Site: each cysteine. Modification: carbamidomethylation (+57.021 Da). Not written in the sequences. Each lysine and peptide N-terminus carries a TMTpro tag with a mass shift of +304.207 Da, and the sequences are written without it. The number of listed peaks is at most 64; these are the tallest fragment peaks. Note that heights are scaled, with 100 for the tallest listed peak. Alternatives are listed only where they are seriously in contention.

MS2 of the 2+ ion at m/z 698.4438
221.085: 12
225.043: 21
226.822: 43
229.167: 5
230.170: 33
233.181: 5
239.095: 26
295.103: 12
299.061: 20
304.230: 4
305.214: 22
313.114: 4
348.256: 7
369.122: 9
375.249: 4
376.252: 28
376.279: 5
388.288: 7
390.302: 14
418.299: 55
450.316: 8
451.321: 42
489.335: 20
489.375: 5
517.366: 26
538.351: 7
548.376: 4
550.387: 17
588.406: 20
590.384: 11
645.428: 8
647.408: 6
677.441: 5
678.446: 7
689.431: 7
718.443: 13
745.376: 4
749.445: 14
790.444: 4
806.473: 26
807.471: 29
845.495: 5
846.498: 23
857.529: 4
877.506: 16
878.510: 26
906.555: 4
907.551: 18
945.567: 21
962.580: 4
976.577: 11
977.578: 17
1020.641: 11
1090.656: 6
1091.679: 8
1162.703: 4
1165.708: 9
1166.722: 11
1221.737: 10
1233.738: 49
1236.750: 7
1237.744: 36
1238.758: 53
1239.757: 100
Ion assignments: 451.32 (y_1), 550.39 (y_2), 678.45 (y_3), 375.25 (y_4++), 907.55 (y_6), 1020.64 (y_7), 376.25 (b_1), 489.34 (b_2), 590.38 (b_3), 647.41 (b_4), 718.44 (b_5), 846.50 (b_6), 945.57 (b_7), 348.26 (a_1), 689.43 (p-H2O++), 305.21 (tag ion)
Top hit: ALTGAQVK [99%]
PTMs: only the fixed ones | Theoretical neutral mass: 1394.8742 Da | Precursor mass error: -0.9 ppm | Share of listed intensity explained: 24% | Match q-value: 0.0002 | Taxon: Bdellovibrio bacteriovorus

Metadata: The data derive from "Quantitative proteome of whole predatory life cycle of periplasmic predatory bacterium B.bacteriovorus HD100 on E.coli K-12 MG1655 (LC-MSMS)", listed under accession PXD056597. Biological source: Bdellovibrio bacteriovorus HD100. Sample details: strain: HD100 and K-12 MG1655; material: cell pellet; genotype: wild type; medium: Ca/HEPES buffer. Digestion was done with trypsin. Acquired on Orbitrap Fusion Lumos.